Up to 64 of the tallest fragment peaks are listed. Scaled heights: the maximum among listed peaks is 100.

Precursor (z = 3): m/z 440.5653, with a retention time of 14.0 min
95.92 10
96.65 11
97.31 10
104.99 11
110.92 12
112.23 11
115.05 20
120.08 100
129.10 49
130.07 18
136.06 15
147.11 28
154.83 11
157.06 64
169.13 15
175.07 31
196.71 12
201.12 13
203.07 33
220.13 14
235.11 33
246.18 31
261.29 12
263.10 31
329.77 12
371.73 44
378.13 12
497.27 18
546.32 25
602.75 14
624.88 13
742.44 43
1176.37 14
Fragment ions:
120.08 → imm. F
129.10 → y1-H2O+
147.11 → y1+
175.07 → a2+
203.07 → b2+
235.11 → internal SF
246.18 → y2+
263.10 → internal FD
371.73 → y7++
497.27 → internal PVGKD
546.32 → y5+
742.44 → y7+
Match: DSFDLPVGKDVK
Confidence in the match: 0.90
Other candidates: none close
Calculated mass: 1318.6769 Da | Precursor mass error: -2.1 ppm | Share of listed intensity explained: 59% | Bond coverage: 5 of 11 | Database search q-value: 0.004 | Neutral mass: 1318.674 Da | Peptide ends: one end was not made by the enzyme | Residues whose order the peaks leave open: D1-S2, F3-L5, P6-V7, G8-D10

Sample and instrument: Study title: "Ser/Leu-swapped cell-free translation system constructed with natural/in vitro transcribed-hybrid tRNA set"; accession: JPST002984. Recorded for this sample: organism: none (cell-free translation system, Escherichia coli components); material: cell-free translation products (peptides). The proteins underwent trypsin digestion. Note that the data were acquired on Q Exactive with HCD fragmentation.